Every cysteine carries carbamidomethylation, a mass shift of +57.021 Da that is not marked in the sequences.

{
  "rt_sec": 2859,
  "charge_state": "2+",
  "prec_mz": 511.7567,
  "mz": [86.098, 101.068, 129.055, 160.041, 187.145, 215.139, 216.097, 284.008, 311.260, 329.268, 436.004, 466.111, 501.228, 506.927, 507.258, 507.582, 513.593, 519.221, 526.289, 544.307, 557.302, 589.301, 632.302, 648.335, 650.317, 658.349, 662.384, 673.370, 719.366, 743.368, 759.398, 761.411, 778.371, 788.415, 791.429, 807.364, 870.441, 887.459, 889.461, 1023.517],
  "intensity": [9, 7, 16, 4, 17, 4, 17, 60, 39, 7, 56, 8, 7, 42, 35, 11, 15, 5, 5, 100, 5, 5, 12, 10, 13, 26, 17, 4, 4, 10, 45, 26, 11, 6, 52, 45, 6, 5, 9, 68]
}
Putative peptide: ACEMILASK (0.65) / M[Oxidation]RAKAGQSAS (0.05)
What each peak is (top candidate):
791.43 y7+
662.38 y6+
86.10 imm. L/I

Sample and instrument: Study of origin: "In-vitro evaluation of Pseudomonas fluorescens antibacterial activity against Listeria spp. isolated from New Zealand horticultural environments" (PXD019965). The sample derives from Pseudomonas fluorescens. Experimental condition: material: cells; medium: BHI broth; time: 24 h growth; extract: whole-cell lysate, tryptic digest. The peptides result from digestion with trypsin. Acquisition instrument: TripleTOF 6600.